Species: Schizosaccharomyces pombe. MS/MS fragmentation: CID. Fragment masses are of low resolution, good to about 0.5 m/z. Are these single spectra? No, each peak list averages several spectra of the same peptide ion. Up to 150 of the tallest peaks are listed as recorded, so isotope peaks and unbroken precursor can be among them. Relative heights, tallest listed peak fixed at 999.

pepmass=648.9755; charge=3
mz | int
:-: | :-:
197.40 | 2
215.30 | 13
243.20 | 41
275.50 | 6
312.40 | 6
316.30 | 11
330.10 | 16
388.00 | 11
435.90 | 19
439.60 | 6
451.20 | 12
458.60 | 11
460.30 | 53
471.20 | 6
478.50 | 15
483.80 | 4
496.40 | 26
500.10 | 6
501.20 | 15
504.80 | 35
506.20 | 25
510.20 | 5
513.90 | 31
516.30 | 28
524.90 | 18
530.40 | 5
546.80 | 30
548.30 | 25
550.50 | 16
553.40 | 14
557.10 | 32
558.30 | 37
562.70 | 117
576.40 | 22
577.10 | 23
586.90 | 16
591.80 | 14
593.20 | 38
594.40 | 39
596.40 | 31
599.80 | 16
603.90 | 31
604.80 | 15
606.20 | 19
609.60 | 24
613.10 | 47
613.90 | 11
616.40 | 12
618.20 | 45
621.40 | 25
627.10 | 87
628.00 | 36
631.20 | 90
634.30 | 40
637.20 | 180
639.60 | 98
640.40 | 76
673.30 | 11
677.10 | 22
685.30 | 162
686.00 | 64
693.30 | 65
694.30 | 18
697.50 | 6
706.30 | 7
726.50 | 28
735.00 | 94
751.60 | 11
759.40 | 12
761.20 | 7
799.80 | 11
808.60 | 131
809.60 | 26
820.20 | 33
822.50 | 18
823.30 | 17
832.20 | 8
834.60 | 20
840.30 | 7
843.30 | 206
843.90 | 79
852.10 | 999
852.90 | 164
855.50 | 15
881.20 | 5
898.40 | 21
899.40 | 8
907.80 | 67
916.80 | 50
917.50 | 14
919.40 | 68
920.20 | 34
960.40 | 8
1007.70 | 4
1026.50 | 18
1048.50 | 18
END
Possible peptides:
1) IESFVANHQPESQM(ox)SPK [confident]
Formula: C83H129N23O29S | Matched intensity: 42% | Source protein: Large ribosomal subunit protein mL60 (mrpl31, Q9UR27) | Organism: Schizosaccharomyces pombe | Stretches of unproven order: I1-E2, A6-H8, P10-E11, S12-K17
Matched peaks: y(15)++ (852.10); y(12)++ (685.30); y(14)++ (808.60); y(13)++ (735.00); b(11)++ (627.10); y(8) (919.40); y(6) (693.30); b(2) (243.20); b(5)-H2O (558.30); b(9)++ (513.90); b(5) (576.40); b(8) (898.40); y(6) iso1 (694.30); b(8) iso1 (899.40)